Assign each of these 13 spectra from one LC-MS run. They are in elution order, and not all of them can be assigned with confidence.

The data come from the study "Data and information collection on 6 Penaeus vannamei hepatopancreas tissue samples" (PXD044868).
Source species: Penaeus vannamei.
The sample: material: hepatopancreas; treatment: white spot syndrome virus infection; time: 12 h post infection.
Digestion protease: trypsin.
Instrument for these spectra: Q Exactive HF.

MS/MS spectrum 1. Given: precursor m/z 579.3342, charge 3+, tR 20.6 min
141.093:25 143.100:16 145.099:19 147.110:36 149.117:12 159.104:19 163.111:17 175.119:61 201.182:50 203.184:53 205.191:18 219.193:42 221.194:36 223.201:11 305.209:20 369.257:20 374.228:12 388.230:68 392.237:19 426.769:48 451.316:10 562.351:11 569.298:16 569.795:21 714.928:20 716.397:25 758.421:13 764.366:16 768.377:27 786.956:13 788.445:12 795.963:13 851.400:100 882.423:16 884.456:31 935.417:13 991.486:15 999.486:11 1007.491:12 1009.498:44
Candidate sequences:
#1 [iTRAQ8plex]-K[iTRAQ8plex]DGEAGLQGPR [uncertain, 40%]
#2 another sequence or form [uncertain, 60%]
Observed mass: 1734.981 Da
Explained peaks: 175.119 [y1+] | 884.456 [y9+] | 999.486 [y10+] | 369.257 [b1++] | 426.769 [b2++] | 305.209 [tag ion]

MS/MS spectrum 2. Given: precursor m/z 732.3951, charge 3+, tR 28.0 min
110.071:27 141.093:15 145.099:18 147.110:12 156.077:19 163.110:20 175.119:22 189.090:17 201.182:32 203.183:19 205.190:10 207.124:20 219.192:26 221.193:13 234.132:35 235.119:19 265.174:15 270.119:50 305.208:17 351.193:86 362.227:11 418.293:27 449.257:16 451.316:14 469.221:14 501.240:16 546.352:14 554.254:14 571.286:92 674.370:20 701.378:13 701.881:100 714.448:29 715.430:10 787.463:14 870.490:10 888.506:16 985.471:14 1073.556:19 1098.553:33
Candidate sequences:
#1 [iTRAQ8plex]-GSPGALTPHPTTC[Carbamidomethyl]YK[iTRAQ8plex] [probable, 90%]
Modifications: an iTRAQ 8-plex tag on the N-terminus, carbamidomethylation on C13 and an iTRAQ 8-plex tag on K15 | Bond coverage: 6 of 14 | Observed mass: 2194.163 Da
Explained peaks: 451.316 [y1+] | 1073.556 [y6+] | 362.227 [b1+] | 674.370 [b5+] | 787.463 [b6+] | 888.506 [b7+] | 870.490 [b7-H2O+] | 110.071 [immonium H]

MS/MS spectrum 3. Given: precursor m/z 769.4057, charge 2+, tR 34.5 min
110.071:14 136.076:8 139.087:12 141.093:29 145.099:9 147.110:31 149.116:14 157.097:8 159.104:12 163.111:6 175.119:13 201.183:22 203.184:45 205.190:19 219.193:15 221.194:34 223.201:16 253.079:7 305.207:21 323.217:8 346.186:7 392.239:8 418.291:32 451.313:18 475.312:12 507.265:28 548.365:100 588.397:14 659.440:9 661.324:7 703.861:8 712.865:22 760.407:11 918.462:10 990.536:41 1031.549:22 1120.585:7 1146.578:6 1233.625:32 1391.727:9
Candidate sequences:
#1 [iTRAQ8plex]-SDLSGISGNRDL [probable, 85%]
#2 another sequence or form [outside chance, 15%]
Modifications: an iTRAQ 8-plex tag on the N-terminus | Bond coverage: 5 of 11 | Observed mass: 1536.797 Da
Explained peaks: 661.324 [y6+] | 918.462 [y9+] | 1031.549 [y10+] | 1146.578 [y11+] | 392.239 [b1+] | 507.265 [b2+] | 703.861 [b11++] | 760.407 [p-H2O++]

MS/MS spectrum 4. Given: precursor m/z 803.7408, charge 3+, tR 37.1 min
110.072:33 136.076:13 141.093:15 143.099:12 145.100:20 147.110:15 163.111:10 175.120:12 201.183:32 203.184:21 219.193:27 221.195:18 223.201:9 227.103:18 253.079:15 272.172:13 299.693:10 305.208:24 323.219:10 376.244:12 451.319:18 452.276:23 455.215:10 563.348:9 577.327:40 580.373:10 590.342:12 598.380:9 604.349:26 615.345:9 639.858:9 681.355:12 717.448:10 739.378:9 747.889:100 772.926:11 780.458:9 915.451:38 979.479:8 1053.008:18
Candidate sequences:
#1 [iTRAQ8plex]-FYQGDPEDAQQVEGLRPR [probable, 90%]
Modifications: an iTRAQ 8-plex tag on the N-terminus | Bond coverage: 7 of 17 | Observed mass: 2408.201 Da
Explained peaks: 175.120 [y1+] | 272.172 [y2+] | 598.380 [y5+] | 299.693 [y5++] | 577.327 [y10++] | 747.889 [y13++] | 979.479 [y17++] | 452.276 [b1+] | 615.345 [b2+] | 915.451 [b5+] | 739.378 [y13-NH3++] | 136.076 [immonium Y]

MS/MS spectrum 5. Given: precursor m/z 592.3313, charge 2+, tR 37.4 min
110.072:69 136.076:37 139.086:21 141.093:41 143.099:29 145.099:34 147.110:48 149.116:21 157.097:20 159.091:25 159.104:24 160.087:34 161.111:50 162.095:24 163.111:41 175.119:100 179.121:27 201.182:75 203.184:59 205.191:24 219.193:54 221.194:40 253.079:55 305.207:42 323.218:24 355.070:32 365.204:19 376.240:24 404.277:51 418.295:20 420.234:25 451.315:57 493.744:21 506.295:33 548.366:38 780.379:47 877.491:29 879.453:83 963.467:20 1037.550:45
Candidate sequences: not identified
Observed mass: 1182.648 Da

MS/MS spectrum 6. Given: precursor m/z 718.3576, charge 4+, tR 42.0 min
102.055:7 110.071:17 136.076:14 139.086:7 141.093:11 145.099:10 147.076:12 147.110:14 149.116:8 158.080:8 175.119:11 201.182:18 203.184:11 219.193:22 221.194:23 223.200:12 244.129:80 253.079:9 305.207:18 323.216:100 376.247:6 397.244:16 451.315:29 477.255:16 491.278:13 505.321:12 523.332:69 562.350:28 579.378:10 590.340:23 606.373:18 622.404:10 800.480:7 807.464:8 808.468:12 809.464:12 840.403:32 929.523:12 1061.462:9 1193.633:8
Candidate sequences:
#1 [iTRAQ8plex]-ADSFDPAGRFGSYSDGGEAVQK[iTRAQ8plex] picked at isotope +1 [outside chance, 30%]
#2 another sequence or form [favoured, 70%]
Observed mass: 2869.401 Da (M+1 peak)
Explained peaks: 451.315 [y1+] | 579.378 [y2+] | 376.247 [b1+] | 491.278 [b2+] | 840.403 [b5+] | 562.350 [y2-NH3+] | 102.055 [immonium E] | 136.076 [immonium Y]

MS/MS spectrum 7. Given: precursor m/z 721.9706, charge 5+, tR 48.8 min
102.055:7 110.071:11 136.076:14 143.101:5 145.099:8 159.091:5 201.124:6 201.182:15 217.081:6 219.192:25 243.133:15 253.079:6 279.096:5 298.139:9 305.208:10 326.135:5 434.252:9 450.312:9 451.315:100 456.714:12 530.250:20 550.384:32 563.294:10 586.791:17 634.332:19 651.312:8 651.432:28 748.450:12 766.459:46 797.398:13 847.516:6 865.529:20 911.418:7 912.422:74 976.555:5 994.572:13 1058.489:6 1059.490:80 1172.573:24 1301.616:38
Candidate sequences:
#1 [iTRAQ8plex]-FSDEQ[Deamidated]FLEAVSDFHVLIFIATMDM[Oxidation]LPLR [outside chance, 30%]
#2 [iTRAQ8plex]-FSDEQ[Deamidated]FLEAVSDFHVLIFIATM[Oxidation]DMLPLR [outside chance, 25%]
#3 another sequence or form [uncertain, 45%]
These differ only in where the modification sits.
Observed mass: 3604.817 Da
Explained peaks (first sequence): 912.422 [b5+] | 1059.490 [b6+] | 1172.573 [b7+] | 1301.616 [b8+] | 102.055 [immonium E] | 110.071 [immonium H]

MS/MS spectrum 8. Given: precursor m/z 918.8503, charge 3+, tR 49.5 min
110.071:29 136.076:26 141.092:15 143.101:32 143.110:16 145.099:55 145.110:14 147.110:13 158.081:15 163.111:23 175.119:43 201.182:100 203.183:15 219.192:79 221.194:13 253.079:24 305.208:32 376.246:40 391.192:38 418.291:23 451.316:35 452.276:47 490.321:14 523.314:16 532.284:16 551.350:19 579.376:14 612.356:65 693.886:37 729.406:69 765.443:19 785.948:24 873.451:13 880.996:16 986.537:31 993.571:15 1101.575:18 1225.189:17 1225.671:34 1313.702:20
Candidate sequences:
#1 [iTRAQ8plex]-FVVDLDK[iTRAQ8plex]NIDINQVTANAR picked at isotope +1 [secure, 99%]
Modifications: an iTRAQ 8-plex tag on the N-terminus and an iTRAQ 8-plex tag on K7 | Bond coverage: 9 of 18 | Observed mass: 2753.529 Da (M+1 peak)
Explained peaks: 175.119 [y1+] | 532.284 [y5+] | 873.451 [y8+] | 986.537 [y9+] | 1101.575 [y10+] | 880.996 [y13++] | 452.276 [b1+] | 551.350 [b2+] | 765.443 [b4+]

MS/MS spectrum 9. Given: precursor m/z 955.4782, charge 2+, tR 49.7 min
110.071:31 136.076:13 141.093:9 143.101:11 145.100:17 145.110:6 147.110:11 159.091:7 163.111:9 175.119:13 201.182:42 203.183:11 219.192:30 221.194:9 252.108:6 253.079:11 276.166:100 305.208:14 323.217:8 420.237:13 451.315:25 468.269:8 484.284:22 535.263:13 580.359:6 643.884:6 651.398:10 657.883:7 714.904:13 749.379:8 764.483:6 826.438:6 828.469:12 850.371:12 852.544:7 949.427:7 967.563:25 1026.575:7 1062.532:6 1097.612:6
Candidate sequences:
#1 [iTRAQ8plex]-DDEADVLLTGWN[Deamidated]TR [probable, 95%]
Modifications: an iTRAQ 8-plex tag on the N-terminus and deamidation on N12 | Bond coverage: 7 of 13 | Observed mass: 1908.942 Da
Explained peaks: 175.119 [y1+] | 276.166 [y2+] | 420.237 [b1+] | 535.263 [b2+] | 850.371 [b5+] | 949.427 [b6+] | 1062.532 [b7+] | 159.091 [immonium W]

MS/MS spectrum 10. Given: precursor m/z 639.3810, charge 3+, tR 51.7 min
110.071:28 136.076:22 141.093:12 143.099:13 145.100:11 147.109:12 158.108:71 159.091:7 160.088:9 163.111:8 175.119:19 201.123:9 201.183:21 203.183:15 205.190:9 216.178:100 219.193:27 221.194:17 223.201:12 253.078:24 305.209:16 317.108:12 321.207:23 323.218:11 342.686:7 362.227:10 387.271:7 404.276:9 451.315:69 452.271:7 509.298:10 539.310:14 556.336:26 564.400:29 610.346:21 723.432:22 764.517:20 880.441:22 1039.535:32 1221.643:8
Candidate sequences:
#1 [iTRAQ8plex]-GFTISNDISLLK[iTRAQ8plex] [uncertain, 50%]
#2 [iTRAQ8plex]-GFTLSNDISLLK[iTRAQ8plex] [uncertain, 50%]
The sequence fits with Ile and with Leu.
Observed mass: 1915.121 Da
Explained peaks (first sequence): 451.315 [y1+] | 564.400 [y2+] | 764.517 [y4+] | 362.227 [b1+] | 509.298 [b2+] | 610.346 [b3+] | 723.432 [b4+] | 1039.535 [b7+] | 1221.643 [b9-H2O+] | 317.108 [internal SND] | 305.209 [tag ion]

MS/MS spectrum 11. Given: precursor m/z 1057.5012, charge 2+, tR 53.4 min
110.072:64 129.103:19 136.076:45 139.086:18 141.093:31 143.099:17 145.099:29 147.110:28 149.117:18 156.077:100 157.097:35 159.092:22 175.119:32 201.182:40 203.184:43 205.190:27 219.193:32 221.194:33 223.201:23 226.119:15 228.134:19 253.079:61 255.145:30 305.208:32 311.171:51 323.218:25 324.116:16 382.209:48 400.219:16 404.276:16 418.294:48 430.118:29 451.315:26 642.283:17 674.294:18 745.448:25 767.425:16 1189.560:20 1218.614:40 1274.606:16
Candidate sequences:
#1 [iTRAQ8plex]-ISFDEFC[Carbamidomethyl]AVVGNTDVH [favoured, 65%]
#2 another sequence or form [outside chance, 35%]
Observed mass: 2112.988 Da
Explained peaks: 156.077 [y1+] | 255.145 [y2+] | 642.283 [y6+] | 674.294 [y12++] | 418.294 [b1+] | 767.425 [b4+] | 1274.606 [b8+] | 110.072 [immonium H]

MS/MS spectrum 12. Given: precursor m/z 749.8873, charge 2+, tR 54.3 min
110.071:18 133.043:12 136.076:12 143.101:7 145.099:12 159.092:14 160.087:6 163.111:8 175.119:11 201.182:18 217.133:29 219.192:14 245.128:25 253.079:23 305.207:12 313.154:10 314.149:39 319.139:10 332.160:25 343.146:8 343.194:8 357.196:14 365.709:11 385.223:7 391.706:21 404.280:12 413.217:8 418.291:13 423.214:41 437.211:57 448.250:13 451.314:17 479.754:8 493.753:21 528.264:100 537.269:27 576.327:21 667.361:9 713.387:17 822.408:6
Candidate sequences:
#1 [iTRAQ8plex]-VGDHC[Carbamidomethyl]LSIFF [secure, 99%]
Modifications: an iTRAQ 8-plex tag on the N-terminus and carbamidomethylation on C5 | Bond coverage: 7 of 9 | Observed mass: 1497.760 Da
Explained peaks: 313.154 [y2+] | 404.280 [b1+] | 576.327 [b3+] | 713.387 [b4+] | 437.211 [b5++] | 493.753 [b6++] | 537.269 [b7++] | 528.264 [b7-H2O++] | 110.071 [immonium H] | 133.043 [immonium C(cam)]

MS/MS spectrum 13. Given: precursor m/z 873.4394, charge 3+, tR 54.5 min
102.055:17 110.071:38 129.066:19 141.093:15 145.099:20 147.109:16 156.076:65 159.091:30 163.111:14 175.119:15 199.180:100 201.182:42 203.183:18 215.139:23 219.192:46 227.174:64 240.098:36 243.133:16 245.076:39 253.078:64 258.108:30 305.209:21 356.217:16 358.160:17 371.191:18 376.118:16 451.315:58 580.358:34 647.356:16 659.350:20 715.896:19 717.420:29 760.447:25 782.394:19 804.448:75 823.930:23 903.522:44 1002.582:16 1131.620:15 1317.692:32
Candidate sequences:
#1 LLEQMDELTDLGEEVVSHEK[iTRAQ8plex] [secure, 99%]
Modifications: an iTRAQ 8-plex tag on K20 | Bond coverage: 12 of 19 | Observed mass: 2617.296 Da
Explained peaks: 451.315 [y1+] | 580.358 [y2+] | 717.420 [y3+] | 804.448 [y4+] | 903.522 [y5+] | 1002.582 [y6+] | 1131.620 [y7+] | 1317.692 [y9+] | 659.350 [y9++] | 715.896 [y10++] | 823.930 [y12++] | 227.174 [b2+] | 356.217 [b3+] | 199.180 [a2+] | 215.139 [internal LT] | 240.098 [internal EQ-H2O] | 243.133 [internal LE] | 245.076 [internal DE] | 258.108 [internal EQ] | 358.160 [internal DEL] | 371.191 [internal LEQ] | 376.118 [internal MDE] | 102.055 [immonium E] | 110.071 [immonium H]